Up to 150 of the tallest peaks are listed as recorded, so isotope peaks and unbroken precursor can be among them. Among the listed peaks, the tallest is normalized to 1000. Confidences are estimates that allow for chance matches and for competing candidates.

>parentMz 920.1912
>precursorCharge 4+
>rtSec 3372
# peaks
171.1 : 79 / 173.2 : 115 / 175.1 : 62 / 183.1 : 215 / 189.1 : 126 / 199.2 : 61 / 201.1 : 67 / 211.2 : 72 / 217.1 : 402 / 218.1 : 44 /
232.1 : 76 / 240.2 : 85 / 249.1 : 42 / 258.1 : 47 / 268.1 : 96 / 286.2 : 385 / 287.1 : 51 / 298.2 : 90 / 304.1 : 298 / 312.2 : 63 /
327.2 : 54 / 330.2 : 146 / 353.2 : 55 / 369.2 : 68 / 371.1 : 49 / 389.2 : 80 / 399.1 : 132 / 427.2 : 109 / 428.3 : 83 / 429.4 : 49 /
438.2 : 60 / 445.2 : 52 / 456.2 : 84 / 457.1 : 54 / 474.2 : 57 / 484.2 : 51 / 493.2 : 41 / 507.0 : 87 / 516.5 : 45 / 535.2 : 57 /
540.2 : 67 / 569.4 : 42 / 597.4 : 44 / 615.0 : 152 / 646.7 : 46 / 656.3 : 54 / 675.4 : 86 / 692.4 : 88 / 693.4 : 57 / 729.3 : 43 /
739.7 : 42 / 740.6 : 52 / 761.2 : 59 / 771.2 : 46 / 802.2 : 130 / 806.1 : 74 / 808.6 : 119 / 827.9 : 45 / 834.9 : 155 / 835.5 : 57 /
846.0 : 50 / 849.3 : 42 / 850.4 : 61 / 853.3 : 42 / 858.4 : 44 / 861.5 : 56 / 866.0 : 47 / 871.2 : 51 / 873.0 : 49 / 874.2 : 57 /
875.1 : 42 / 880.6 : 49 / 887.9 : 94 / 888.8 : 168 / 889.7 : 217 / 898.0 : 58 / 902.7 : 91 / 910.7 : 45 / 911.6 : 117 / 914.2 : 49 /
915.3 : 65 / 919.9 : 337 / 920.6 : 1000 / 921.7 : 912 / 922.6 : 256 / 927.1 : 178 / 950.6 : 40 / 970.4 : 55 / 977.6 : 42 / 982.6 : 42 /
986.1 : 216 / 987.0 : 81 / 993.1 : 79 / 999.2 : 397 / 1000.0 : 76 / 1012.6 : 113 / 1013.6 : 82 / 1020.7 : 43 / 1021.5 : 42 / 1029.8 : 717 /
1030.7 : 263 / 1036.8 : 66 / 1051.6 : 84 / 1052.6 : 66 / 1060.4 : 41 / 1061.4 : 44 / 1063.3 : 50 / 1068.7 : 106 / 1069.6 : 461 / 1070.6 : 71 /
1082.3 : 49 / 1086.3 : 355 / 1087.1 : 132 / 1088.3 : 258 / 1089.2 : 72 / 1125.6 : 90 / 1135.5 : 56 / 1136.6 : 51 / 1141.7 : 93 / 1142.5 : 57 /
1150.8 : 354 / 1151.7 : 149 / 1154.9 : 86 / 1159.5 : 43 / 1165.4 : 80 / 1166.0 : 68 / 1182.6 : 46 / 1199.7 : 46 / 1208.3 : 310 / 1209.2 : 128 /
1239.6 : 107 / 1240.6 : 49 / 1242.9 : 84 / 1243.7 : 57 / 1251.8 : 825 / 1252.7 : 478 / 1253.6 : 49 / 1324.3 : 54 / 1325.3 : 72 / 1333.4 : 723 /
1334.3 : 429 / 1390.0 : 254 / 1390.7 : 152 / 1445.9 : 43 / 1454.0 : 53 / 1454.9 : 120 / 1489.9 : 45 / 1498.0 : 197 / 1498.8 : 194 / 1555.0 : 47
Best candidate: SESLGPISELYSDELSEPEHEAARPVYPPHEGR
Probability: 0.99
Chemical formula: C160H241N43O57
Theoretical neutral mass: 3676.7281 Da
Intensity explained: 39%
Source protein: Caveolae-associated protein 4 (CAVIN4, Q5BKX8)
Position in protein: 300-332
Taxon: Homo sapiens
Observed mass: 3676.736 Da
Fragment matches:
- 175.1: y(1)
- 232.1: y(2)
- 298.2: y(5)²⁺
- 692.4: y(6)
- 1051.6: y(9)
- 808.6: y(14)²⁺
- 615.0: y(16)³⁺
- 986.1: y(17)²⁺
- 1029.8: y(18)²⁺
- 1086.3: y(19)²⁺
- 1150.8: y(20)²⁺
- 1208.3: y(21)²⁺
- 806.1: y(21)³⁺
- 1251.8: y(22)²⁺
- 834.9: y(22)³⁺
- 1333.4: y(23)²⁺
- 1390.0: y(24)²⁺
- 927.1: y(24)³⁺
- 1498.0: y(26)²⁺
- 999.2: y(26)³⁺
- 1036.8: y(27)³⁺
- 1088.3: y(29)³⁺
- 1154.9: y(31)³⁺
- 217.1: b(2)
- 304.1: b(3)
- 474.2: b(5)
- 1165.4: b(21)²⁺
- 199.2: b(2)-H2O
- 399.1: b(4)-H2O
- 456.2: b(5)-H2O
- 189.1: a(2)
- 286.2: b(3)-H2O or b(6)²⁺
- 675.4: y(12)²⁺ or y(6)-NH3
- 1052.6: y(9) 13C

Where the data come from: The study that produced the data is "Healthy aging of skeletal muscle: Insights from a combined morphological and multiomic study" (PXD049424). This one is from Homo sapiens. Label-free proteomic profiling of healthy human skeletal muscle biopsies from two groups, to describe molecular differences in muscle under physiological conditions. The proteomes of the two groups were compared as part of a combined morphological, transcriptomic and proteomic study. Recorded for this sample: material: skeletal muscle biopsy; clinical group: healthy (no neuromuscular disorder); extract: whole tissue protein lysate, tryptic digest. Digestion was done with trypsin. Instrument: Orbitrap Fusion Lumos, HCD. Fragments were measured at unit resolution, so match them within 0.5 m/z.